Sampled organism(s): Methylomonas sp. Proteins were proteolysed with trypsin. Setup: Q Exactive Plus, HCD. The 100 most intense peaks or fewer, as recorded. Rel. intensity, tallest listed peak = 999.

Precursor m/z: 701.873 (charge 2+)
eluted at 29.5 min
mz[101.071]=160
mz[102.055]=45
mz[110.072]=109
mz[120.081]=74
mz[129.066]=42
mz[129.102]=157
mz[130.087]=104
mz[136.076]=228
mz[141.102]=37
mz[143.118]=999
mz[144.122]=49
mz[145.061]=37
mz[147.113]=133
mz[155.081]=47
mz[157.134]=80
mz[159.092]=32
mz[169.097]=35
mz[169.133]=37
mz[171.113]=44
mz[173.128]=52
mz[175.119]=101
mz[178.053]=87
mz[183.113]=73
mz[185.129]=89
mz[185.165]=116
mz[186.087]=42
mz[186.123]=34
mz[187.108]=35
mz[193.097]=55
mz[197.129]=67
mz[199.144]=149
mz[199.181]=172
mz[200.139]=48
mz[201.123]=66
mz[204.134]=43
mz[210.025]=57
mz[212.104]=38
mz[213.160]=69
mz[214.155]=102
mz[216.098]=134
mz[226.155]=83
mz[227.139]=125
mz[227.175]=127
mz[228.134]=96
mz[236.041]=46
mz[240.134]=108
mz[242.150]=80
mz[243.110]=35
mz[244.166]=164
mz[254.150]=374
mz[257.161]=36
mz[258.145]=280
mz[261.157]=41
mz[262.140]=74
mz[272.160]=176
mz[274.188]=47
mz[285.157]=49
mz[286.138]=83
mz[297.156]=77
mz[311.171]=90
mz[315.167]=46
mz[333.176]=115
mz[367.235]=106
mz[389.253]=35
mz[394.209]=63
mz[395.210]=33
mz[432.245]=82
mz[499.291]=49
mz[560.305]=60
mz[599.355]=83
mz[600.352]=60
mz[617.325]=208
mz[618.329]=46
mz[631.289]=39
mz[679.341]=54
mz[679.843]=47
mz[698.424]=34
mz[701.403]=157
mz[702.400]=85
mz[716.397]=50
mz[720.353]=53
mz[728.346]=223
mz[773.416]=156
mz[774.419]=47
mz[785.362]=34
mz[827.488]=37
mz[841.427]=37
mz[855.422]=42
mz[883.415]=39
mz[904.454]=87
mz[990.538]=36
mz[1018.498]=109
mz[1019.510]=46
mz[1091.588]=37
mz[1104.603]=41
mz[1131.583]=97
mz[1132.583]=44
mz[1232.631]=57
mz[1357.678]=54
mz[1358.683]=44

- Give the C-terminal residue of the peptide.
  K, lysine.

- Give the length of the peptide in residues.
  14 residues.

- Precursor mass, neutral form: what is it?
  First m/z − 1.00728, then × 2: 1401.731 Da.

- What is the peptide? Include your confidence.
  [Carbamidomethyl]-ITLNMGVGGAVADK - probable, 90%

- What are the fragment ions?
  - 147.113: y1
- 262.140: y2
- 333.176: y3
- 432.245: y4
- 560.305: y6
- 617.325: y7
- 716.397: y8
- 773.416: y9
- 904.454: y10
- 1018.498: y11
- 1131.583: y12
- 1232.631: y13
- 171.113: b1
- 272.160: b2
- 499.291: b4
- 129.102: y1-H2O
- 130.087: y1-NH3
- 315.167: y3-H2O
- 254.150: b2-H2O
- 367.235: b3-H2O
- 143.118: a1
- 244.166: a2
- 186.087: internal GGA
- 228.134: internal GAV
- 242.150: internal AVA
- 285.157: internal VGGA
- 286.138: internal VAD
- 144.122: a1 isotope
- 618.329: y7 isotope
- 774.419: y9 isotope
- 1019.510: y11 isotope
- 1132.583: y12 isotope

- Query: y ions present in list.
  y1, y2, y3, y4, y6, y7, y8, y9, y10, y11, y12 and y13.

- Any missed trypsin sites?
  No missed cleavages.

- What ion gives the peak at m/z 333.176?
  Identity of m/z 333.176: y3 - the last 3 residues (ADK), charge 1+.